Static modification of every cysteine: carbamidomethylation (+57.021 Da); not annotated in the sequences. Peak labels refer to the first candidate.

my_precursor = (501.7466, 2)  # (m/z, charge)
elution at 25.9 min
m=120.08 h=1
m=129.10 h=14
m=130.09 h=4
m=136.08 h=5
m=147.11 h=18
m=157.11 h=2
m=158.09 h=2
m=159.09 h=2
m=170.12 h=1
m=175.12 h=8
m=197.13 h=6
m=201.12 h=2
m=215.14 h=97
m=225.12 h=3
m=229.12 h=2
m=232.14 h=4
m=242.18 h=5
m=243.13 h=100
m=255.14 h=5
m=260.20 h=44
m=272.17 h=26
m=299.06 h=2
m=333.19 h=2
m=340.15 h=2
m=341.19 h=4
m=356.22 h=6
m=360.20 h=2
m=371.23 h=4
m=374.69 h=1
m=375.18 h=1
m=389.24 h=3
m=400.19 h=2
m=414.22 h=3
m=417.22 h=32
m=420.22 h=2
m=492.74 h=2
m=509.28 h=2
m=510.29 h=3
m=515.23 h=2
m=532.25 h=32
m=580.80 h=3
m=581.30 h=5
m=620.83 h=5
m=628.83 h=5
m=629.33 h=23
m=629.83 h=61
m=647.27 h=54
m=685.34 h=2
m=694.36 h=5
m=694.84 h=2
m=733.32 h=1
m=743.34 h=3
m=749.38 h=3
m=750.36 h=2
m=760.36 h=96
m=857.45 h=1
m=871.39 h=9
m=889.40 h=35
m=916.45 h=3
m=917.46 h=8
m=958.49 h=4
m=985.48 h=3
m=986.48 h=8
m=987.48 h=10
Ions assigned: 157.11 = y1-H2O | 158.09 = y1-NH3 | 175.12 = y1 | 201.12 = int ID-CO | 215.14 = a2 | 225.12 = b2-H2O | 229.12 = int ID | 232.14 = y2 | 243.13 = b2 | 356.22 = b3 | 360.20 = y3 | 400.19 = y4-NH3 | 417.22 = y4 | 492.74 = parent-H2O 2+ | 532.25 = y5 | 647.27 = y6 | 760.36 = y7 | 871.39 = y8-H2O | 889.40 = y8
Match: IEIDDGQGR
Posterior probability: 99%
Modifications: none | Molecular formula: C40H67N13O17 | Calculated monoisotopic mass: 1001.4778 Da | Error: +0.9 ppm | Protein match: C3/C5 convertase (LOC127363596, A0A8C4EH92) | Position in protein: 543-551 | Protein's organism: Dicentrarchus labrax | Precursor neutral mass: 1001.479 Da

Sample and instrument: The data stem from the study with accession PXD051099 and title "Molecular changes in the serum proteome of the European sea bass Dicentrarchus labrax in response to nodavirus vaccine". The sample was obtained from Dicentrarchus labrax. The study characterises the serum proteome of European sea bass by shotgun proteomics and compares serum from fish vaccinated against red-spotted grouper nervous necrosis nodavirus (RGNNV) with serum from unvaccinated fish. The sample: material: blood serum. Digestion protease: trypsin. Mass spectrometer: Orbitrap Exploris 480.